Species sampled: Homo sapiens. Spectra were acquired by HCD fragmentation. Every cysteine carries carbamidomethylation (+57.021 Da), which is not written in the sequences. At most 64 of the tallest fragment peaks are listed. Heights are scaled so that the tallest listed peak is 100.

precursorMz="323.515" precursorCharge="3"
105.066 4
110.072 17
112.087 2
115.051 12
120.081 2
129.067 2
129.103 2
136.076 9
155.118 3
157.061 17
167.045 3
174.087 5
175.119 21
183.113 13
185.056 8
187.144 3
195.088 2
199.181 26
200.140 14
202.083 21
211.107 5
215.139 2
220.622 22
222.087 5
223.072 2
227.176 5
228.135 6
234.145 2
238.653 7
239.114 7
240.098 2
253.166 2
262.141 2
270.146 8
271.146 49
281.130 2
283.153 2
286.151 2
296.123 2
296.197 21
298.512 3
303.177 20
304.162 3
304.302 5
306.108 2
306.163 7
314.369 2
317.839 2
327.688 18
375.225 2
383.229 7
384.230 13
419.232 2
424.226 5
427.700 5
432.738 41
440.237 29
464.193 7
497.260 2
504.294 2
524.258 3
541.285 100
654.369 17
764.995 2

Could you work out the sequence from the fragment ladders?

The precursor appears at m/z 323.515 with charge 3+; its neutral mass is 967.523 Da.

y-ion series, C-terminus onward, starting at 19.018 (water plus a proton):
y1 175.119: +156.101 = R
y2 303.177: +128.058 = Q
y3 440.237: +137.060 = H
y4 541.285: +101.048 = T
y5 654.369: +113.084 = L/I
How far from the last y ion to MH+? 314.16 = maybe K + W; order not shown

That gives <gap 314.16>LTHQR; these steps do not settle the rest. Read L as L or I.

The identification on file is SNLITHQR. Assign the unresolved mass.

- SNL: calculated 314.159, observed 314.16
The peptide's calculated mass is 967.520 Da.

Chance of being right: 99%
Marked peaks: {"110.072": "imm. H", "112.087": "imm. R-NH3", "174.087": "a2", "175.119": "y1", "185.056": "b2-NH3", "187.144": "int(IT-CO)", "199.181": "int(LI-CO)", "200.140": "int(NL-CO)", "202.083": "b2", "215.139": "int(IT)", "220.622": "y3++", "227.176": "int(LI)", "228.135": "int(NL)", "239.114": "int(TH)", "262.141": "y4-H2O++", "271.146": "y4++", "286.151": "y2-NH3", "303.177": "y2", "317.839": "prec-NH3+++", "327.688": "y5++", "375.225": "y6-H2O++", "384.230": "y6++", "432.738": "y7-NH3++", "440.237": "y3", "524.258": "y4-NH3", "541.285": "y4", "654.369": "y5"}